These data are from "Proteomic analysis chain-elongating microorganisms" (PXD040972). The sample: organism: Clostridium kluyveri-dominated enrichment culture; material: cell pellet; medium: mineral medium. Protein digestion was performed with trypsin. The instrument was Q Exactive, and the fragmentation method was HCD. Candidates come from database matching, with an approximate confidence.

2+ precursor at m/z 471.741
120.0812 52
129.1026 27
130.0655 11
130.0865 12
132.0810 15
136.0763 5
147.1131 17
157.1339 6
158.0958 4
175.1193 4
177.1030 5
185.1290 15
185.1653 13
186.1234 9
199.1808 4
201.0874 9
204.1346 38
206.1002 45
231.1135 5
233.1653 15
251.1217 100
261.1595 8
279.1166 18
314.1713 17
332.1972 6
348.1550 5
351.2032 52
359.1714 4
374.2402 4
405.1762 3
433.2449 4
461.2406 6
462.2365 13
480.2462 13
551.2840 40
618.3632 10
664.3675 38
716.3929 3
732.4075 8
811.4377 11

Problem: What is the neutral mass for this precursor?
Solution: A neutral mass of 941.467 Da follows from (m/z − 1.00728) × 2.

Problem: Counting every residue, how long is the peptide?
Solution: It contains 8 residues.

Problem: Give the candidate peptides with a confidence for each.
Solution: MFIAEFGK (99%)

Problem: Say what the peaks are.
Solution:
* 251.1217 = a2
* 120.0812 = imm(F)
* 351.2032 = y3
* 551.2840 = y5
* 204.1346 = y2
* 664.3675 = y6
* 129.1026 = y1-H2O
* 279.1166 = b2
* 147.1131 = y1
* 314.1713 = internal-IAE
* 233.1653 = internal-FI-CO
* 185.1290 = internal-IA
* 480.2462 = y4
* 462.2365 = y4-H2O
* 130.0865 = y1-NH3
* 811.4377 = y7
* 201.0874 = internal-AE
* 186.1234 = y2-H2O
* 261.1595 = internal-FI
* 461.2406 = internal-FIAE
* 332.1972 = internal-FIA
* 157.1339 = internal-IA-CO
* 348.1550 = internal-AEF
* 405.1762 = internal-AEFG

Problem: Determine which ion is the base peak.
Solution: The signal at m/z 251.1217 corresponds to a2, namely the first 2 residues (MF), charge 1+, minus CO.